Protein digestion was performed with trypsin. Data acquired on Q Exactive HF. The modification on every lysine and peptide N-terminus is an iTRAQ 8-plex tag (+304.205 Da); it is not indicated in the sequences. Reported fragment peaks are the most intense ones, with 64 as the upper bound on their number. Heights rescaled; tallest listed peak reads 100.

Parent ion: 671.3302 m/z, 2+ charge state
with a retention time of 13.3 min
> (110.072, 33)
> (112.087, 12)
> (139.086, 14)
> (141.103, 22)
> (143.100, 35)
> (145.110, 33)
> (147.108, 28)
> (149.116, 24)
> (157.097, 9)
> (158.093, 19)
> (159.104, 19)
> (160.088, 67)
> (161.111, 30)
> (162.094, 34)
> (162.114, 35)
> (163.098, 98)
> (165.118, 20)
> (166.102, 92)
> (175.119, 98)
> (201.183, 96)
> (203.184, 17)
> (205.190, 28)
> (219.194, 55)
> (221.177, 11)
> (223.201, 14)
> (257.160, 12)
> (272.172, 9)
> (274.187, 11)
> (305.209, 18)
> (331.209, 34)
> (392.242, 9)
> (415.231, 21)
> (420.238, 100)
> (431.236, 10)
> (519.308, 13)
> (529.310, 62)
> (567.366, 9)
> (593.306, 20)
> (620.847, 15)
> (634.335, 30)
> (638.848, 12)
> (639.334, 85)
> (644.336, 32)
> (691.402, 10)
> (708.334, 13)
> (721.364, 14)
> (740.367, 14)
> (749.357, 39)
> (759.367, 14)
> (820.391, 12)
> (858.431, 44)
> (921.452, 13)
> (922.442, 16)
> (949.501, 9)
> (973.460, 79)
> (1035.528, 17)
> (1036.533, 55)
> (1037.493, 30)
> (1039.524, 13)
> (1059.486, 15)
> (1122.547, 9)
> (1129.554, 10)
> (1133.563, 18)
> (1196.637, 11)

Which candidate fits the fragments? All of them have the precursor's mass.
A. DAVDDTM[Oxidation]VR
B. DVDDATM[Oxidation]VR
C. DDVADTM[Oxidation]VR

Pick B, DVDDATM[Oxidation]VR.

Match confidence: highly likely, 90%
Peaks accounted for:
420.238 b1
175.119 y1
639.334 prec-CH4SO++
529.310 y5-CH4SO
858.431 y8-CH4SO
749.357 b4
644.336 y6-CH4SO
634.335 b3
593.306 y5
158.093 y1-NH3
721.364 a4
759.367 y7-CH4SO
519.308 b2
921.452 b6
708.334 y6
257.160 y2-NH3
820.391 b5
112.087 imm R-NH3
274.187 y2
392.242 a1